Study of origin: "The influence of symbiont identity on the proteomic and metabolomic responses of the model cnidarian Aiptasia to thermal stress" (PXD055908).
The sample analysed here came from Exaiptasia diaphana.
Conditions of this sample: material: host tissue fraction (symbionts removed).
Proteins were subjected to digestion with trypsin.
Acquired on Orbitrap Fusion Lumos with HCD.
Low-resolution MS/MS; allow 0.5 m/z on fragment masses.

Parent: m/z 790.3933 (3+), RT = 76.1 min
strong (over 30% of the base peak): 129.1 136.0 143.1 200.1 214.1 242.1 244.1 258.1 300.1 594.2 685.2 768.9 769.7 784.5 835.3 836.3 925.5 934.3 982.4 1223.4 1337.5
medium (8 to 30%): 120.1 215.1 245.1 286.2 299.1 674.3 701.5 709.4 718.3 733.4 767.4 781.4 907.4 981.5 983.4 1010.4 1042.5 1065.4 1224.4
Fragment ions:
m/z 136.0: immonium Y
m/z 835.3: b7+
m/z 1223.4: y13+
m/z 129.1: y1-H2O+
m/z 784.5: p-H2O+++
m/z 934.3: b8+
m/z 718.3: y15++ or y7-NH3+
m/z 286.2: y3-NH3+
m/z 767.4: b15++
m/z 907.4: y9+
m/z 709.4: y15-H2O++
m/z 1224.4: y13+ 13C
m/z 1065.4: y11+
m/z 120.1: immonium F
Sequence: [+57.0215]-TYNVDGQVPDSAGTATALFTGVK
Est. probability: 20%
Also possible: TYNVD[+57.0215]GQVPDSAGTATALFTGVK - 15%